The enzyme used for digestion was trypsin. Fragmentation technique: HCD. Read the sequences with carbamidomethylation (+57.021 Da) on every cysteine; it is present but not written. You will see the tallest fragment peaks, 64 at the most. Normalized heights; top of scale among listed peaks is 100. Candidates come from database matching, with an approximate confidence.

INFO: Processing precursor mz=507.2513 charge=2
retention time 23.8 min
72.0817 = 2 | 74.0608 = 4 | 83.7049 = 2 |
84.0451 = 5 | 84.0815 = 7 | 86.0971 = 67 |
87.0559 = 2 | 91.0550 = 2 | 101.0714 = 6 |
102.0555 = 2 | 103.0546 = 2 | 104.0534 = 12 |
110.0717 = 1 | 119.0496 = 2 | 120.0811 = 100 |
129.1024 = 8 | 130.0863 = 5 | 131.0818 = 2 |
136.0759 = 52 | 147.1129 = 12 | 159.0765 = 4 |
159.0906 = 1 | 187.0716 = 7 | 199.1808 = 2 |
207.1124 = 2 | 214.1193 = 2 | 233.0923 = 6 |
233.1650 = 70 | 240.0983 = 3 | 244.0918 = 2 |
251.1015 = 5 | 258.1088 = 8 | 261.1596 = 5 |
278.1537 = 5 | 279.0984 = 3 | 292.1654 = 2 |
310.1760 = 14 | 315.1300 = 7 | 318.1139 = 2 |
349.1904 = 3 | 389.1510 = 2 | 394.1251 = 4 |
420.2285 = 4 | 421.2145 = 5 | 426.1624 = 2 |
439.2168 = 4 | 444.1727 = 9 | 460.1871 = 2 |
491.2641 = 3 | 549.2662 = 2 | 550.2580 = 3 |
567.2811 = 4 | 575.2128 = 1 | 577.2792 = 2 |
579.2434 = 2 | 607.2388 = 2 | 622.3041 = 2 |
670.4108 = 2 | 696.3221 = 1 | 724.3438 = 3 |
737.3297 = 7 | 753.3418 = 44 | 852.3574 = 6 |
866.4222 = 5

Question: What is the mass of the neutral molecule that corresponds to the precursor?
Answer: 1012.488 Da, the result of (m/z minus 1.00728) times 2.

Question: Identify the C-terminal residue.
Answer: The residue is lysine (K).

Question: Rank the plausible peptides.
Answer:
  FIGEQEYK 99%

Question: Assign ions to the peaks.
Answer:
imm(E-H2O): 84.05
imm(K-NH3): 84.08
imm(L/I): 86.10
imm(Q): 101.07
imm(E): 102.06
imm(F): 120.08
y(1)-H2O: 129.10
y(1)-NH3: 130.09
imm(Y): 136.08
y(1): 147.11
int. GE-CO: 159.08
int. GE: 187.07
a(2): 233.17
int. EQ-H2O: 240.10
int. EQ: 258.11
b(2): 261.16
y(2)-H2O: 292.17
y(2): 310.18
int. GEQ: 315.13
y(3): 439.22
int. GEQE: 444.17
y(4)-H2O: 549.27
y(4)-NH3: 550.26
y(4): 567.28
y(5): 696.32
y(6): 753.34
y(7): 866.42
Probably mixed in: YDDMAAAMK [z=2] - y(2) 278.15, b(2) 279.10, y(3) 349.19, b(3) 394.13, y(4) 420.23, y(5) 491.26, y(6) 622.30, y(7) 737.33, y(8) 852.36